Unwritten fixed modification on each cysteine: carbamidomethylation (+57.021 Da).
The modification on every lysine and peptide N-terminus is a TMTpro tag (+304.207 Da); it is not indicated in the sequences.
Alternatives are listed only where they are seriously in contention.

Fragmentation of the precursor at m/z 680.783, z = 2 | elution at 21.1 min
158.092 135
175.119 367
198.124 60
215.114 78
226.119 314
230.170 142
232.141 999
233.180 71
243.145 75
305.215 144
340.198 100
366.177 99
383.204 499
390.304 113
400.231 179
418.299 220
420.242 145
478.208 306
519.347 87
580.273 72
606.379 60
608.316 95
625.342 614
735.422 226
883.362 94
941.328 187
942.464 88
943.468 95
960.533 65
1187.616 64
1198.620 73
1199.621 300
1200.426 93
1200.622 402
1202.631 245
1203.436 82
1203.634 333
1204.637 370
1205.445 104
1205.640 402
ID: DCMGDMDGR [very high, 99%]
Mods: only the fixed ones
Chemical formula: C45[13C]7H86N14[15N]2O20S3
Theoretical neutral mass: 1359.5542 Da
Matched intensity: 31%
Protein: ADP-ribosylhydrolase ARH1 (Adprh, Q02589)
Residues: 94-102
Organism: Rattus norvegicus
Measured neutral mass: 1359.551 Da
Explained peaks:
  158.092 y1-NH3
  175.119 y1
  215.114 y2-NH3
  232.141 y2
  305.215 intact tag
  420.242 b1
  478.208 y4
  580.273 b2
  883.362 b5
  941.328 y8
Probably co-isolated: LTSEPQPQR [z=2] - y3 400.231, b2 519.347, b3 606.379, y5 625.342, b4 735.422, y8 942.464, b6 960.533

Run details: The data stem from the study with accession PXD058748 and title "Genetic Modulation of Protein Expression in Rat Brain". The sample was taken from Rattus norvegicus. The sample: material: whole brain. The digest was prepared with trypsin. Fragmentation was carried out by HCD, with Orbitrap Fusion as the instrument.